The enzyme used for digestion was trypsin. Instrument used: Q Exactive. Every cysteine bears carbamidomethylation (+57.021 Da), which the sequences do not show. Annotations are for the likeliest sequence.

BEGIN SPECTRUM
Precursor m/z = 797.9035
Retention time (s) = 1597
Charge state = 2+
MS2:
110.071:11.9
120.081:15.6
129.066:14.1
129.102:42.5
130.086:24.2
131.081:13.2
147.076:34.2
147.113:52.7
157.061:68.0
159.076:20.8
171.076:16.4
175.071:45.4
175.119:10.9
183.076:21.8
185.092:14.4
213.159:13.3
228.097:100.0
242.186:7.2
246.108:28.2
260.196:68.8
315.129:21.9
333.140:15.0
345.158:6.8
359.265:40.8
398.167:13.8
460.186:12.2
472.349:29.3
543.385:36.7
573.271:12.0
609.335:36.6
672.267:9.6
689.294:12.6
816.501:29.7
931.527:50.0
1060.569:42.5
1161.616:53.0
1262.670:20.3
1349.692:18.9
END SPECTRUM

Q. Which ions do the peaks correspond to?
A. 147.11 = y1; 260.20 = y2; 359.27 = y3; 472.35 = y4; 543.39 = y5; 816.50 = y7; 931.53 = y8; 1060.57 = y9; 1161.62 = y10; 1262.67 = y11; 1349.69 = y12; 175.07 = b2; 246.11 = b3; 333.14 = b4; 129.10 = y1-H2O; 130.09 = y1-NH3; 242.19 = y2-H2O; 157.06 = b2-H2O; 228.10 = b3-H2O; 315.13 = b4-H2O; 147.08 = a2; 131.08 = SA-CO internal; 159.08 = SA internal; 213.16 = LV internal; 345.16 = CIA internal; 460.19 = DCIA internal

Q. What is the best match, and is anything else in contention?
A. SSASTTEDCIALVLK - 99%